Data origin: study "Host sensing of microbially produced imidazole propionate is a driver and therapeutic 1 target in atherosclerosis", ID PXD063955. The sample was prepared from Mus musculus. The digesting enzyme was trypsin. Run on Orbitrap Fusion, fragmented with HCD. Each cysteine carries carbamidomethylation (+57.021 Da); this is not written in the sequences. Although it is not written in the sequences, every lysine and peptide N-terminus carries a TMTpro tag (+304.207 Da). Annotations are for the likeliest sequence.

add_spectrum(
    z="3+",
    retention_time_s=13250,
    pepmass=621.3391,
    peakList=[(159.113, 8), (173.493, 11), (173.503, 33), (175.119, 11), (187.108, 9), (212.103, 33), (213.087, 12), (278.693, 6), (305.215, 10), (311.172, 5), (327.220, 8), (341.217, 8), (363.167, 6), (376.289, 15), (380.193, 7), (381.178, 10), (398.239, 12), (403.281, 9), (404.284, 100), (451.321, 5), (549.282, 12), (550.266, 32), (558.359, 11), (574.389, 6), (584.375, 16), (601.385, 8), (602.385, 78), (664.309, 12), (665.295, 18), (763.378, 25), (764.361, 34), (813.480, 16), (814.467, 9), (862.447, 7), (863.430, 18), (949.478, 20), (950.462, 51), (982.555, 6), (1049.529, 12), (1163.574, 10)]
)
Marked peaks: 159.113 is internal-VS-CO, 175.119 is y1, 187.108 is internal-VS, 213.087 is internal-PN[Deamidated], 305.215 is intact tag, 376.289 is a1, 404.284 is b1, 549.282 is y4, 574.389 is a3, 584.375 is b3-H2O, 602.385 is b3, 664.309 is y5, 763.378 is y6, 814.467 is b5, 862.447 is y7, 949.478 is y8, 982.555 is b7-H2O, 1163.574 is y10
Ranking:
1) VPTPN[Deamidated]VSVVDLTCR: high
Mods: deamidation on N5; Chemical formula: C74[13C]7H137N19[15N]2O26S; Precursor mass error: +0.8 ppm; Intensity explained: 51%